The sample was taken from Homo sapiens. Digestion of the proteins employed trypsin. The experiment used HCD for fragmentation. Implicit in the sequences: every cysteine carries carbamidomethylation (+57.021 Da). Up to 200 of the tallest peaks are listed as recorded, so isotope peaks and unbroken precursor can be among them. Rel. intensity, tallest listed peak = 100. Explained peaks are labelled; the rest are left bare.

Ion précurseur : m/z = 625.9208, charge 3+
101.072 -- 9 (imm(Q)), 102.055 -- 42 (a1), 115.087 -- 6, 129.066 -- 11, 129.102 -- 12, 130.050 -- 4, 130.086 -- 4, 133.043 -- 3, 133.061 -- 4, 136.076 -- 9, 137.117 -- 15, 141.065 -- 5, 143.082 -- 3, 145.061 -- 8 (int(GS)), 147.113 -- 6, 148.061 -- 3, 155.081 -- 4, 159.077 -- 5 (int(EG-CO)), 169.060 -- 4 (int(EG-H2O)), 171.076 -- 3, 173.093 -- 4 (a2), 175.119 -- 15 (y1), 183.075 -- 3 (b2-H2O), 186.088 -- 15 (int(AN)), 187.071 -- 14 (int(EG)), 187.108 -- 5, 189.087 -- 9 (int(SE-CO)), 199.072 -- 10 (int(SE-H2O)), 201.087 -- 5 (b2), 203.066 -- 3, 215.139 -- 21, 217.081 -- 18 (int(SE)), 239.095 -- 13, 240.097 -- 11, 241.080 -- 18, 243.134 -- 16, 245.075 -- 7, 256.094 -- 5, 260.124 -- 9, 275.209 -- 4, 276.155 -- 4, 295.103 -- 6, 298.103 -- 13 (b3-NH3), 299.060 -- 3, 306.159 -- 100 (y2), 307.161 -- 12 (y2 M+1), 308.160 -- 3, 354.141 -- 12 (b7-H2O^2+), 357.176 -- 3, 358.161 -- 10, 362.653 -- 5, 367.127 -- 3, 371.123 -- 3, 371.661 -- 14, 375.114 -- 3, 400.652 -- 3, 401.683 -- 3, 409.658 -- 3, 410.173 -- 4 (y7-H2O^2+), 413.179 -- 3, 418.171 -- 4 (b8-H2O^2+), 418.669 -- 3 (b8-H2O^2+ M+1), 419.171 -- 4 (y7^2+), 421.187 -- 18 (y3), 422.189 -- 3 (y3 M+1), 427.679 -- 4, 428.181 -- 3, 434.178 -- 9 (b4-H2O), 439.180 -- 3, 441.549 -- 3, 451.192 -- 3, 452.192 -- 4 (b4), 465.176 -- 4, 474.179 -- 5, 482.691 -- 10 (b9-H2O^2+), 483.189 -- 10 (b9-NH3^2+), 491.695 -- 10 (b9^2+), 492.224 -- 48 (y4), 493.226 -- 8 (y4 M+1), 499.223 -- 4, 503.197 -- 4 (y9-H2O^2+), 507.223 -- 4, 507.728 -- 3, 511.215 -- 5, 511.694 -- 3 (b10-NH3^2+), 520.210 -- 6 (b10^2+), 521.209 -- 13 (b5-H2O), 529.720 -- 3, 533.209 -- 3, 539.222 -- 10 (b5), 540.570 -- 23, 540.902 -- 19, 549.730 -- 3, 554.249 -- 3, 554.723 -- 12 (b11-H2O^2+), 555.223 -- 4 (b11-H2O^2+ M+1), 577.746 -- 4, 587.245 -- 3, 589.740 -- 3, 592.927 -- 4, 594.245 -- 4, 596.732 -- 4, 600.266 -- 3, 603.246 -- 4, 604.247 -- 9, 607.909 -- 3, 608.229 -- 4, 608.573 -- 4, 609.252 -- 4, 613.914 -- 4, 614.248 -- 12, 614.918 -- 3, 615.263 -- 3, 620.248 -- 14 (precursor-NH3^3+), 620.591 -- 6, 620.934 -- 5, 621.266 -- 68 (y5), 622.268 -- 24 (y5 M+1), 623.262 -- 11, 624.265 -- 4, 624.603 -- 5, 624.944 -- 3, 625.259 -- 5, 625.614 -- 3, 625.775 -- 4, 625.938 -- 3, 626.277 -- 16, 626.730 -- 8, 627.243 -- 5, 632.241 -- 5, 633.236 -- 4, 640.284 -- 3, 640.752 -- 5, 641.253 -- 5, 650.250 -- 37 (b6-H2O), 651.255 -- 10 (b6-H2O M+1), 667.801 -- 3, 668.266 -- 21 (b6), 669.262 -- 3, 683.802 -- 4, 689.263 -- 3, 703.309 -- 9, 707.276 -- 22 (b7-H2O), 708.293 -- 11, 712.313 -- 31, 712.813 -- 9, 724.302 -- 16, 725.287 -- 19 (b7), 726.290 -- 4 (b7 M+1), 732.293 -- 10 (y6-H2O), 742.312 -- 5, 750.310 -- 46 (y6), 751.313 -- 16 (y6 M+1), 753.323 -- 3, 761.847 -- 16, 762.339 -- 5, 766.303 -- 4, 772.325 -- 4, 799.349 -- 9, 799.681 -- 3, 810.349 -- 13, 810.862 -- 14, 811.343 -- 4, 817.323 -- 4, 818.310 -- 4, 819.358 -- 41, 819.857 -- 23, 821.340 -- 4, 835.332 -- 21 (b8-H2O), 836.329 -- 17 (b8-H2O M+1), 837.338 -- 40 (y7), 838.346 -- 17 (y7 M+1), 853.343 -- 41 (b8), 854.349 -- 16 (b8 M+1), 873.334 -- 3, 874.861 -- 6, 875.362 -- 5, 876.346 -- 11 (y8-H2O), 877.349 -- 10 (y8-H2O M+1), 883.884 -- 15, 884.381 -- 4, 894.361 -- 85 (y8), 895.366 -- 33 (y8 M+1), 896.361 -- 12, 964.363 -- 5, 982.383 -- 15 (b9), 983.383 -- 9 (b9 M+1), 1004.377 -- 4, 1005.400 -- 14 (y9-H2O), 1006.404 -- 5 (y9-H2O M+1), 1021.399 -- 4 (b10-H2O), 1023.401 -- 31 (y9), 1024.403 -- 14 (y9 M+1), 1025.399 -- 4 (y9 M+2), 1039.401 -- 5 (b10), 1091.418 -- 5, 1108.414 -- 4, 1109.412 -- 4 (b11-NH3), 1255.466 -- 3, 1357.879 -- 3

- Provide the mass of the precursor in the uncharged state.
  From (m/z − 1.00728) × 3 we get 1874.741 Da.

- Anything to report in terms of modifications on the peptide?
  Negative.

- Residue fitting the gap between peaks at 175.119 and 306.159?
  Between the peaks lies a gap of 131.040, matching methionine (M), for which the residue mass is 131.040.

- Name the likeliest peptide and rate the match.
  EANHSEGQEGSEEADMR (confidence 99%)

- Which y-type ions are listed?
  y1, y2, y3, y4, y5, y6, y7, y8 and y9.